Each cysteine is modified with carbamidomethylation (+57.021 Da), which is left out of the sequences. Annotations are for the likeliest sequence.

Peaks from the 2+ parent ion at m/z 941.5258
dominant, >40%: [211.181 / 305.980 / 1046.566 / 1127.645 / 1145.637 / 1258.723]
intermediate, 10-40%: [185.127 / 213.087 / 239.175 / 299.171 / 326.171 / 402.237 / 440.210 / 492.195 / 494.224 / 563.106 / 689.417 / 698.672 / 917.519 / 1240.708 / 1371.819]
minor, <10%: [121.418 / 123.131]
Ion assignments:
185.13: b2
213.09: int(PD)
299.17: b3
326.17: int(PDI)
440.21: int(NPDI)
494.22: b5-NH3
689.42: y6
917.52: y8
1046.57: y9
1127.65: y10-H2O
1145.64: y10
1240.71: y11-H2O
1258.72: y11
1371.82: y12
Top hit: LANPDIIVEEVLTNLTK (confidence 0.99)
Theoretical neutral mass: 1881.0459 Da | Intensity explained: 66% | Bond coverage: 8 of 16 | Protein: Coenzyme A biosynthesis bifunctional protein CoaBC (coaBC, Q182S7) | Precursor neutral mass: 1881.037 Da | Residues whose order the peaks leave open: L1-A2, P4-D5, E10-V11, L12-K17

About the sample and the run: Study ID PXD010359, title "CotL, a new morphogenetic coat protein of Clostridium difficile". The sample originates from Clostridioides difficile 630. The proteins had been digested by trypsin. MS2 spectra: HCD, acquired on Q Exactive HF.